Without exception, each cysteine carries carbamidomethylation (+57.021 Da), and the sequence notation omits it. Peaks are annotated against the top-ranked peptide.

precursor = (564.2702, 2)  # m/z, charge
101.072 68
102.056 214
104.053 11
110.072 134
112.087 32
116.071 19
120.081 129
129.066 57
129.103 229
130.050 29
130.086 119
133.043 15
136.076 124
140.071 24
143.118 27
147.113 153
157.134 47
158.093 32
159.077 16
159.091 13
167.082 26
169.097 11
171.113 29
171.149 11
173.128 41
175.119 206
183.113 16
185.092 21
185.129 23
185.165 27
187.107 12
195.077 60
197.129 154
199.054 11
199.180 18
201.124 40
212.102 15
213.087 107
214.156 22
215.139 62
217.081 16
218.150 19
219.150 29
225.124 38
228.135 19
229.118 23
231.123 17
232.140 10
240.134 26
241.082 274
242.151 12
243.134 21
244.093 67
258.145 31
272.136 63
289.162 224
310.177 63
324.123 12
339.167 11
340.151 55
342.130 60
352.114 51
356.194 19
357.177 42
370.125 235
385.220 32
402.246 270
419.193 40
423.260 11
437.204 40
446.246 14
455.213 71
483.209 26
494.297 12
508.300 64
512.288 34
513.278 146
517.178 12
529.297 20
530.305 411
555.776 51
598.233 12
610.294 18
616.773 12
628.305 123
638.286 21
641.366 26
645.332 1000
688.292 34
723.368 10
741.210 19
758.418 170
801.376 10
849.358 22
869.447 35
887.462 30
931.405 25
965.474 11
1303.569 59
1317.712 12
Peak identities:
y1	175.119
y2	289.162
y3	402.246
y4	530.305
y5	645.332
y6	758.418
y7	887.462
b2	241.082
b3	370.125
b4	483.209
b5	598.233
y1-NH3	158.093
y2-NH3	272.136
y3-NH3	385.220
y4-NH3	513.278
y5-NH3	628.305
y7-H2O	869.447
b3-H2O	352.114
a2	213.087
a3	342.130
a4	455.213
internal-ID-CO	201.124
internal-QL-CO	214.156
internal-EI-CO	215.139
internal-EI-H2O	225.124
internal-LN	228.135
internal-ID	229.118
internal-QL	242.151
internal-EI	243.134
internal-DQ	244.093
internal-QLN	356.194
internal-IDQ	357.177
immonium Q	101.072
immonium E	102.056
immonium R-NH3	112.087
Shortlist:
1. (pyro)-QEEIDQLNR: 0.99
Modified residues: cyclisation to pyroglutamate on the N-terminus
Matched intensity: 63%
Bond coverage: 7 of 8
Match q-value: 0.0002
Protein match: Uncharacterized protein (Tb06.30P15.360, Q586H9)
Location: 200-208
Residues whose order the peaks leave open: Q1-E2

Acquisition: Source organism: Trypanosoma brucei. The study asks which proteins lie close to the flagellar tip protein CARP3, which is needed for social motility and tsetse fly salivary gland colonization in Trypanosoma brucei. The sample: material: cells; time: bloodstream form. The peptides come from proteins digested with trypsin. The experiment used Q Exactive as its mass spectrometer. Note that fragments of known charge are reported as if singly charged.